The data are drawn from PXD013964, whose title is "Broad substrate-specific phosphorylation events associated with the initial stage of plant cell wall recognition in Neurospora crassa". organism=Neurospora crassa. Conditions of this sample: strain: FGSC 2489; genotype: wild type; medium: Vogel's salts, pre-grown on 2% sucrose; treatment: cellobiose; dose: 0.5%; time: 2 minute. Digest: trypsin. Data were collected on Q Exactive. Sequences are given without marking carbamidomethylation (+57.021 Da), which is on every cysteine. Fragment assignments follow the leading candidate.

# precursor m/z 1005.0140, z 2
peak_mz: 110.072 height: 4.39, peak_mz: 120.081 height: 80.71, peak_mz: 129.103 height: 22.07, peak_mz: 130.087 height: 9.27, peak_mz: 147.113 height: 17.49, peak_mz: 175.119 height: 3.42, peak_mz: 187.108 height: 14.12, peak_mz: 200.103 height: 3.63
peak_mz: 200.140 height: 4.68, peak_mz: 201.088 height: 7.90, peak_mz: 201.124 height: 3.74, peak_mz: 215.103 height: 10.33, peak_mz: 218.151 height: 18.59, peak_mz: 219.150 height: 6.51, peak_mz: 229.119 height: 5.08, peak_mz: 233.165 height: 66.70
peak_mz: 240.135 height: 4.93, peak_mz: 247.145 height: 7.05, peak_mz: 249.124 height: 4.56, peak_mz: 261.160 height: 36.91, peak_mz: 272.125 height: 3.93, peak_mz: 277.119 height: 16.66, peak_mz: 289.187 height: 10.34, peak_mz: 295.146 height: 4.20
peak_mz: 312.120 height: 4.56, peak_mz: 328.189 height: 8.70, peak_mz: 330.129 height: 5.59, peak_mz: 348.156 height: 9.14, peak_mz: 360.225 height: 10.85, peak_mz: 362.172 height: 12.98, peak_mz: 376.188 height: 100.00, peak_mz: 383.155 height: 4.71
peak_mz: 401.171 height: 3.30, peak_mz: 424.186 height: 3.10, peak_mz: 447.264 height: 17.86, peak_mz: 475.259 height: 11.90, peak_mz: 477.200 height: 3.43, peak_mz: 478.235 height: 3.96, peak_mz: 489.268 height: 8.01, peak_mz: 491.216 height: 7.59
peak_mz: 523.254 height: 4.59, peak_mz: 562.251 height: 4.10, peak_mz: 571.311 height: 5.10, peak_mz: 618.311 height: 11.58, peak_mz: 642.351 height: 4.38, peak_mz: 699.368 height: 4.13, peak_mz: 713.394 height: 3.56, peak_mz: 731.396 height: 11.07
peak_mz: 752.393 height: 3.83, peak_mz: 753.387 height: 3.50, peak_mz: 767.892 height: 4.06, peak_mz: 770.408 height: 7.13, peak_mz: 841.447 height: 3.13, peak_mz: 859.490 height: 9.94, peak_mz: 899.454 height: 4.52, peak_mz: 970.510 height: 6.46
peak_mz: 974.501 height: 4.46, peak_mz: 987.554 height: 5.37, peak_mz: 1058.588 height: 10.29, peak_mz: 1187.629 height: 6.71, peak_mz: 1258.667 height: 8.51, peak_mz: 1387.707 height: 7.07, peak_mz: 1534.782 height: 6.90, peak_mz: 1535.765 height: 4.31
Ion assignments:
ion	m/z
y1 +K	147.11
y2 +A	218.15
y3 +A	289.19
y4 +A	360.23
y5 +E	489.27
y6 +E	618.31
y7 +I	731.40
y8 +K	859.49
y9 +Q	987.55
y10 +A	1058.59
y11 +E	1187.63
y12 +A	1258.67
y13 +E	1387.71
y14 +F	1534.78
y14++	767.89
b2 +FI	261.16
b3 +D	376.19
b4 +V	475.26
y1-H2O	129.10
y1-NH3	130.09
y2-H2O	200.14
y2-NH3	201.12
a2	233.17
a4	447.26
internal DV-CO	187.11
internal AQ	200.10
internal EA	201.09
internal DV	215.10
internal VF-CO	219.15
internal ID	229.12
internal VF	247.15
internal FE-CO	249.12
internal AEA	272.13
internal FE	277.12
internal EAE-H2O	312.12
internal IDV	328.19
internal EAE	330.13
internal FEA	348.16
internal DVF	362.17
internal EAEA	401.17
internal FEAE	477.20
internal DVFE	491.22
immonium F	120.08
Proposed peptide: FIDVFEAEAQKIEEAAAK - firm
Modifications: none; Chemical formula: C91H141N21O30; Monoisotopic mass: 2008.0153 Da